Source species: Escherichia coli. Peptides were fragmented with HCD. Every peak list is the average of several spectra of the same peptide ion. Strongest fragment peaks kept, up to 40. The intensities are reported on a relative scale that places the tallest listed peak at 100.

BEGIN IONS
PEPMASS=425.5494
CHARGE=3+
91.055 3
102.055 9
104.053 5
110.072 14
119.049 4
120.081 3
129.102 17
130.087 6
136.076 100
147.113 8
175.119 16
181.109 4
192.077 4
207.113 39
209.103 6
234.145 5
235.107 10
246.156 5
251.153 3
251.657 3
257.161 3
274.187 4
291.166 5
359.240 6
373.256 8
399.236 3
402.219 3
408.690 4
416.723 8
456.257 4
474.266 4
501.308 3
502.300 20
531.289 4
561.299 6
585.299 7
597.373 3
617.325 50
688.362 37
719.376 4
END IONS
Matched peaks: 175.119 [y1 +R]; 246.156 [y2 +A]; 359.240 [y3 +L]; 474.266 [y4 +D]; 561.299 [y5 +S]; 399.236 [b3 +RLE]; 456.257 [b4 +G]; 585.299 [b5 +E]; 102.055 [immonium E]
What it could be:
- RLEGEESDLAR (prob. 90%)
Theoretical neutral mass: 1273.6262 Da
Backbone bonds with an ion: 8 of 10